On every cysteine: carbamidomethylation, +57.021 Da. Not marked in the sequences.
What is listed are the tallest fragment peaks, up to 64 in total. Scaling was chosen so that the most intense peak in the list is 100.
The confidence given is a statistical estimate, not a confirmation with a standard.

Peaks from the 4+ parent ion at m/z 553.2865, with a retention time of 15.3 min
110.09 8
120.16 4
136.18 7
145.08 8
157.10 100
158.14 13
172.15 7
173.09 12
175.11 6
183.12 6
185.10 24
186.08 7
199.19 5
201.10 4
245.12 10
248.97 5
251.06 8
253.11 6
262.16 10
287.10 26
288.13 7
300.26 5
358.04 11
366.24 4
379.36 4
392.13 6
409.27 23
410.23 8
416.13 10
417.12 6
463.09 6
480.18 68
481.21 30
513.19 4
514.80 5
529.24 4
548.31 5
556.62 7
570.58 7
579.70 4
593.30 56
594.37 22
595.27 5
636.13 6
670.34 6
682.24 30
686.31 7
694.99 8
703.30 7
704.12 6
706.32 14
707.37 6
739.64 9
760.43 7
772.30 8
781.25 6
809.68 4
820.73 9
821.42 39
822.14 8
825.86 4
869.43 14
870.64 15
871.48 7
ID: ALDGNVYDHLKDYLIAFSR, 99%
Mods: none
Intensity explained: 60%
Neutral mass: 2209.117 Da
Residues whose order the peaks leave open: A1-L2, G4-N5, H9-D12
Peak annotations:
y1+ 175.11
y2+ 262.16
y3+ 409.27
y4+ 480.18
y5+ 593.30
y6+ 706.32
y7+ 869.43
y11++ 682.24
y12++ 739.64
y13++ 821.42
y14++ 870.64
b2+ 185.10
b3+ 300.26
y2-NH3+ 245.12
y3-NH3+ 392.13
a2+ or y1-H2O+ 157.10
immonium H 110.09
immonium F 120.16
immonium Y 136.18
y3+ iso1 410.23
y5+ iso1 594.37
y6+ iso1 707.37

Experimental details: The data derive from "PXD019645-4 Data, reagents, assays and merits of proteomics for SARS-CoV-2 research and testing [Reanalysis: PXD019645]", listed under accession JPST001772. Digestion protease: trypsin. Mass spectrometer: Orbitrap Fusion Lumos. Fragment masses are of low resolution, good to about 0.5 m/z.